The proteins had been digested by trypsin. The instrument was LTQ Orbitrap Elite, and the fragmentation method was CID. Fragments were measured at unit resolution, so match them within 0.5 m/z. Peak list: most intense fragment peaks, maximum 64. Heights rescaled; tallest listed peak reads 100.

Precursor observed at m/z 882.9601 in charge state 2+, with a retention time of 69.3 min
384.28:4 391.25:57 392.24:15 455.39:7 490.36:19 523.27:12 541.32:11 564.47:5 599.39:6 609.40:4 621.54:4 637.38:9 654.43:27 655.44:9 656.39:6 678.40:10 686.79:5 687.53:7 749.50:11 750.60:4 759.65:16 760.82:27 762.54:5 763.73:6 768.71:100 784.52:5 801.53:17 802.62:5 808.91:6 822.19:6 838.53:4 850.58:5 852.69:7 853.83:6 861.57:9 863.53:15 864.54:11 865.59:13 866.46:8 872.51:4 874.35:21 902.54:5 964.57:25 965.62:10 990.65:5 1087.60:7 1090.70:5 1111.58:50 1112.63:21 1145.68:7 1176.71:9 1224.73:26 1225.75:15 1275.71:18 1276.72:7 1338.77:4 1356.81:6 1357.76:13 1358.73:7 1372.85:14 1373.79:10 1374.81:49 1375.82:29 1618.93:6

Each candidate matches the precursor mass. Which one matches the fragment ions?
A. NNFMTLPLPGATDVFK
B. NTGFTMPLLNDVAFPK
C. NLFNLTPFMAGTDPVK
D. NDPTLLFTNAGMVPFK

Answer: D, NDPTLLFTNAGMVPFK. Count of matched b and y ions: 5 for A, 4 for B, 4 for C and 18 for D.

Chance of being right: 99%
Fragment assignments:
391.25  y3
392.24  y3 iso1
490.36  y4
523.27  b5-18
541.32  b5
621.54  y5
637.38  b6-17
654.43  b6
655.44  b6 iso1
678.40  y6
749.50  y7
750.60  y7 iso1
759.65  y14-18^2+
768.71  y14^2+
784.52  b7-17
801.53  b7
802.62  b7 iso1
863.53  y8
874.35  precursor-18^2+
902.54  b8
964.57  y9
965.62  y9 iso1
1087.60  b10
1111.58  y10
1112.63  y10 iso1
1224.73  y11
1225.75  y11 iso1
1275.71  b12
1276.72  b12 iso1
1356.81  b13-18
1357.76  b13-17
1358.73  b13-17 iso1
1374.81  b13
1375.82  b13 iso1
1618.93  b15